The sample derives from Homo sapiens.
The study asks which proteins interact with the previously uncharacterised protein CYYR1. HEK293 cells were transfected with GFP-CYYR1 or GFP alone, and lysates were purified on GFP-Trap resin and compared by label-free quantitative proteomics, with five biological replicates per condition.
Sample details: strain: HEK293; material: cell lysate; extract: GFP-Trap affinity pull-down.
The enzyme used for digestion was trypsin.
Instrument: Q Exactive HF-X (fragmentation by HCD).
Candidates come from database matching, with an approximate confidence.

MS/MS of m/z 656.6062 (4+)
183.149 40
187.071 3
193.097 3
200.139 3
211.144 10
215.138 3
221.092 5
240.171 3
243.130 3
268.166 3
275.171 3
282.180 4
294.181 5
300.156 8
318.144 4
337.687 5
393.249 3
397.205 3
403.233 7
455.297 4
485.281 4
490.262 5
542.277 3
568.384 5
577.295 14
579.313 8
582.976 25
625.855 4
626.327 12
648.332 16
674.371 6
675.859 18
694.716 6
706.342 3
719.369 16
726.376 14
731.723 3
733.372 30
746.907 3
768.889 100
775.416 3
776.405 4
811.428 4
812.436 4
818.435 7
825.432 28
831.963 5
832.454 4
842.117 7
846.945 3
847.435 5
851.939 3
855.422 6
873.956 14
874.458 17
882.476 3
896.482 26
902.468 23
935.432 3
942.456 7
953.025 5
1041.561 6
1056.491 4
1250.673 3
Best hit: VAELEPLKEQLRGAQELAASSQQK, 99%
PTMs: none
Elemental formula: C112H191N33O39
Calculated mass: 2622.3977 Da
Intensity explained: 24%
Backbone bonds with an ion: 13 of 23
Species: Homo sapiens
Order not shown by the fragments: L4-E5, P6-L11, R12-Q15, Q23-K24
Explained peaks: 275.171 [y2], 300.156 [b3], 403.233 [y3], 490.262 [y4], 542.277 [b5], 577.295 [y5], 625.855 [b11++], 648.332 [y6], 694.716 [y19+++], 719.369 [y7], 775.416 [y21+++], 818.435 [y22+++], 831.963 [b15++], 832.454 [y8], 842.117 [y23+++], 896.482 [b16++], 953.025 [b17++], 1041.561 [y19++]
Probable second peptide in the scan: AKGVVIGTGENSEFGEVFK, charge 3, m/z 656.67; its peaks: 200.139 [b2], 294.181 [y2], 393.249 [y3], 455.297 [b5], 568.384 [b6], 579.313 [y5], 855.422 [y7], 942.456 [y8]